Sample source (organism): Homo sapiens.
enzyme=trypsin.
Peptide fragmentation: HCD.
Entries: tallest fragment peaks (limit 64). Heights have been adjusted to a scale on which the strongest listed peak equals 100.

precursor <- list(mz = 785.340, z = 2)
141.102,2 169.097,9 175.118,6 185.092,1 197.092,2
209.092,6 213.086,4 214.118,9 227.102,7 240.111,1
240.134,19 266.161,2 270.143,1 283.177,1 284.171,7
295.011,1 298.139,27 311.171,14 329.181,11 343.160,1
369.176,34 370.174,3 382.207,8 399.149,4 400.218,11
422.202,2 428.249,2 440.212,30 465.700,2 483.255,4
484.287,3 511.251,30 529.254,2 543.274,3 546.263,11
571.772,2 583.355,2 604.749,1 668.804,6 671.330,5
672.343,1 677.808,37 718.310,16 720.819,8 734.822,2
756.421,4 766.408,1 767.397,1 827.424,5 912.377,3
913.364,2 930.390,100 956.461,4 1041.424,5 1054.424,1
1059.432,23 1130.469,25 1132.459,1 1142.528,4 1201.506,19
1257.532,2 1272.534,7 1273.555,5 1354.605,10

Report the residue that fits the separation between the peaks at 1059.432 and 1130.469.
A difference of 71.037 is observed; it matches alanine (A), residue mass 71.037.

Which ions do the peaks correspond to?
175.118 y1 +R
546.263 y4 +QQD
718.310 y6 +GD
930.390 y8 +PD
465.700 y8^2+
1059.432 y9 +E
1130.469 y10 +A
1201.506 y11 +A
1272.534 y12 +A
720.819 y14^2+ +PA
227.102 b2 +(ac)-SP
298.139 b3 +A
369.176 b4 +A
440.212 b5 +A
511.251 b6 +A
912.377 y8-H2O
913.364 y8-NH3
1041.424 y9-H2O
209.092 b2-H2O
422.202 b5-H2O
270.143 a3
483.255 a6
141.102 PA-CO internal
169.097 PA internal
185.092 PD-CO internal
213.086 PD internal
214.118 AAA internal
240.134 PAA internal
311.171 PAAA internal
343.160 AAAE internal
382.207 PAAAA internal
399.149 EPDG internal

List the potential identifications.
1) (ac)-SPAAAAEPDGDQQDR [0.99]

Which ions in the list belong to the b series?
b2, b3, b4, b5 and b6.

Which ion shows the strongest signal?
The ion at m/z 930.390 is y8, corresponding to the last 8 residues (PDGDQQDR), charge 1+.